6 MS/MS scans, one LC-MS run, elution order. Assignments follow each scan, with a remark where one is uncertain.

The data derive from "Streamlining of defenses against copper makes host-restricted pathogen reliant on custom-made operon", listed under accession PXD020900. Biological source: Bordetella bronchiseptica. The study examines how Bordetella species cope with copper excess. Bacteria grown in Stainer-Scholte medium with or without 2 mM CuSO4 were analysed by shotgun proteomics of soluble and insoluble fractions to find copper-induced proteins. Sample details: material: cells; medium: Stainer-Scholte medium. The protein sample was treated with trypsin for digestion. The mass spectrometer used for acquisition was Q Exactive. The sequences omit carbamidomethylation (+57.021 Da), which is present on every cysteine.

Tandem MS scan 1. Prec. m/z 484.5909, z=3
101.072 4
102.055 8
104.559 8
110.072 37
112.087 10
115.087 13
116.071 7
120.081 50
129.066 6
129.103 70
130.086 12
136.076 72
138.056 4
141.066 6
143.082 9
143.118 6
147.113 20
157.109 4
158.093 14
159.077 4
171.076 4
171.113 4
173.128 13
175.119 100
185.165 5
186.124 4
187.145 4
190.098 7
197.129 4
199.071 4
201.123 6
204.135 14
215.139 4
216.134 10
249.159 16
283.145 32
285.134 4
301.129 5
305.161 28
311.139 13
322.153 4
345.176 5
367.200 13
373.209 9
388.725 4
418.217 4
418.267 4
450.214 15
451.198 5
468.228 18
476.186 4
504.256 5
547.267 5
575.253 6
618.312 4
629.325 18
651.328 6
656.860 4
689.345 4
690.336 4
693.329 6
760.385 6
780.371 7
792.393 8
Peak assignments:
- 136.076: Imm-Y
- 129.103: y1-H2O
- 120.081: Imm-F
- 110.072: Imm-H
- 147.113: y1
- 204.135: y2
- 367.200: y3
- 173.128: a2
- 130.086: y1-NH3
- 102.055: Imm-E
- 780.371: y6
- 201.123: b2
- 651.328: y5
- 345.176: SKE internal
- 504.256: y4
- 186.124: y2-H2O
Proposed peptides:
1. ISKETLEFHYGK - 95%
Bonds covered: 7 of 11 | Organism: Bordetella bronchiseptica | Residues the ladder does not order: I1-S2, K3-L6

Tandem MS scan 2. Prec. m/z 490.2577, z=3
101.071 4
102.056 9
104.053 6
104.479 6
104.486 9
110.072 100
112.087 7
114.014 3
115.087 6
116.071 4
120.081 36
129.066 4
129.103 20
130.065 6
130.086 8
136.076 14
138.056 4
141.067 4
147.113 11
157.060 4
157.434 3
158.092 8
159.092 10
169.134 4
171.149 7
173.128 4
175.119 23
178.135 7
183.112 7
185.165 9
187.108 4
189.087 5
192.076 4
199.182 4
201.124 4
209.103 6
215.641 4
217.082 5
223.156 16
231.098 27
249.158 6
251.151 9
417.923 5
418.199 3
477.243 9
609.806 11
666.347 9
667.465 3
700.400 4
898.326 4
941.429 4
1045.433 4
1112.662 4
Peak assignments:
- 110.072: Imm-H
- 175.119: y1
- 223.156: a2
- 609.806: y11++
- 251.151: b2
- 477.243: y5
- 102.056: Imm-E
- 666.347: y12++
- 158.092: y1-NH3
- 112.087: Imm-R-NH3
Proposed peptides:
1. HLLDRLEDSASGR - 40%
2. something else - 60%

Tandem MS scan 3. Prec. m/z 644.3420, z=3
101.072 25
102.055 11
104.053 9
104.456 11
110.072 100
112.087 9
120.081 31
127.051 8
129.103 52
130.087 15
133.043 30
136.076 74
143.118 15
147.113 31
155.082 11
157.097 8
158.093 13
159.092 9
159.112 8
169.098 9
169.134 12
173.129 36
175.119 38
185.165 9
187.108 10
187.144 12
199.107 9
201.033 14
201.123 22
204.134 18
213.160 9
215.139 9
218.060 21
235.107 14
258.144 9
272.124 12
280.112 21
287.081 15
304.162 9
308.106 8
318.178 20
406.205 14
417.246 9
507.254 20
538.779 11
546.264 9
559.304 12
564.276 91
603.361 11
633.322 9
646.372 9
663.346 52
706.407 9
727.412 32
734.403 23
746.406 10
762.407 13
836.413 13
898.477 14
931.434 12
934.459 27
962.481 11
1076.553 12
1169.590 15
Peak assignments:
- 110.072: Imm-H
- 564.276: y6
- 136.076: Imm-Y
- 663.346: y7
- 129.103: VG-CO internal
- 175.119: y1
- 934.459: y10
- 507.254: y5
- 1169.590: b11
- 898.477: b8
- 406.205: y4
- 235.107: AY internal
- 158.093: y1-NH3
- 762.407: y8
- 272.124: VGD internal
- 102.055: a1
- 646.372: b6-H2O
- 258.144: b2
- 185.165: LV-CO internal
- 546.264: y6-H2O
- 213.160: LV internal
- 112.087: Imm-R-NH3
- 157.097: VG internal
Proposed peptides:
1. EKGHLVAYVGDVVGTGSSR - 90%
Bonds covered: 9 of 18 | Organism: Bordetella bronchiseptica | Residues the ladder does not order: E1-K2, G3-Y8, G10-D11, G16-S18
Probable co-eluting peptide: GCCFSMDPDHPNVVGGGK, charge 3, m/z 645.27; its peaks: y1 147.113, y2 204.134, b2 218.060, y4 318.178, y5 417.246, y8 727.412, y11 1076.553

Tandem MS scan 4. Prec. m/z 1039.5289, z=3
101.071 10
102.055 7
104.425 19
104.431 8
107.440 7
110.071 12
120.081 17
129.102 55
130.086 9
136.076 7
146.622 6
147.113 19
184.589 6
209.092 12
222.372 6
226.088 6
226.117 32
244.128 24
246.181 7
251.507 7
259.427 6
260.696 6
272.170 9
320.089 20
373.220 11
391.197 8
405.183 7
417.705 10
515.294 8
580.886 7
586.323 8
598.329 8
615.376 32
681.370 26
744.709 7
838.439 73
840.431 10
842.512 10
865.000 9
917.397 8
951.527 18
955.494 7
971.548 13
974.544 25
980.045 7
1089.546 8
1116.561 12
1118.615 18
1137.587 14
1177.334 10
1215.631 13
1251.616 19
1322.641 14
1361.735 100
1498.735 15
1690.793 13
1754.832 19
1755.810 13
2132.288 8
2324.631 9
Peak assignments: none made
Proposed peptides: unassigned

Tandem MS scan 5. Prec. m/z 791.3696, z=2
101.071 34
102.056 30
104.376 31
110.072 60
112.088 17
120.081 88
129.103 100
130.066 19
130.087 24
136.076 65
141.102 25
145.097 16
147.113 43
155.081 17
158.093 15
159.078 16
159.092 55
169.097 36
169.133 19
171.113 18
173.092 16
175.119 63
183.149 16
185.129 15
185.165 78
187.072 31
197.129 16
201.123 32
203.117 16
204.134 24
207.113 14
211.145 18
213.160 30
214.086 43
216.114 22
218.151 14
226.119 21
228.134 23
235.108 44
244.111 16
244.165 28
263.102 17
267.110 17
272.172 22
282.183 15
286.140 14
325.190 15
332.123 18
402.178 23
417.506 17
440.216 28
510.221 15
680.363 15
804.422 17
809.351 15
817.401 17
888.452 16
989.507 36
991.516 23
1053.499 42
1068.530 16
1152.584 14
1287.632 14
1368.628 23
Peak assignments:
- 136.076: Imm-Y
- 175.119: y1
- 159.092: Imm-W
- 1053.499: y9
- 989.507: y9-CH4SO
- 187.072: b2
- 102.056: Imm-E
- 272.172: y2
- 112.088: Imm-R-NH3
- 159.078: a2
- 158.093: y1-NH3
Proposed peptides:
1. GEGWVTAEYGM(+15.99)LPR - 55%
2. something else - 45%

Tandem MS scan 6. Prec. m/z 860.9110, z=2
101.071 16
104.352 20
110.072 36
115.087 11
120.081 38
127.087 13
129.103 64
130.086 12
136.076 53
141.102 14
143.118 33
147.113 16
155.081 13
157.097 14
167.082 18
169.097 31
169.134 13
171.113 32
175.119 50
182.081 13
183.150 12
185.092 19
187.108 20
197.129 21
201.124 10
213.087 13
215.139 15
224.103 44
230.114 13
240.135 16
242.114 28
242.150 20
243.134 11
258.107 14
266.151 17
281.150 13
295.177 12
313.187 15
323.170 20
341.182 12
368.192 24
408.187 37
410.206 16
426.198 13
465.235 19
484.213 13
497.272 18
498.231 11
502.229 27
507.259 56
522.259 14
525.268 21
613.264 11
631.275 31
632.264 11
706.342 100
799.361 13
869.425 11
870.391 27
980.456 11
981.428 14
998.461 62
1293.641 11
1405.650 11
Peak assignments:
- 706.342: y7
- 998.461: b9-NH3
- 136.076: Imm-Y
- 224.103: PSG-H2O internal
- 120.081: Imm-F
- 631.275: b5-NH3
- 242.114: PSG internal
- 502.229: b4-NH3
- 368.192: PAAQ internal
- 525.268: PSGPSV internal
- 465.235: y4
- 240.135: PAA internal
- 101.071: a1
- 522.259: y5
- 281.150: y2
- 426.198: PSGPS internal
- 799.361: b7-NH3
- 182.081: y1
- 341.182: GPSV internal
- 869.425: b8-H2O
Proposed peptides:
1. QFKDEPAAQPSGPSVY - 85%
2. something else - 15%
Bonds covered: 5 of 15 | Organism: Bordetella bronchiseptica | Residues the ladder does not order: Q1-Q9, P10-S11, P13-S14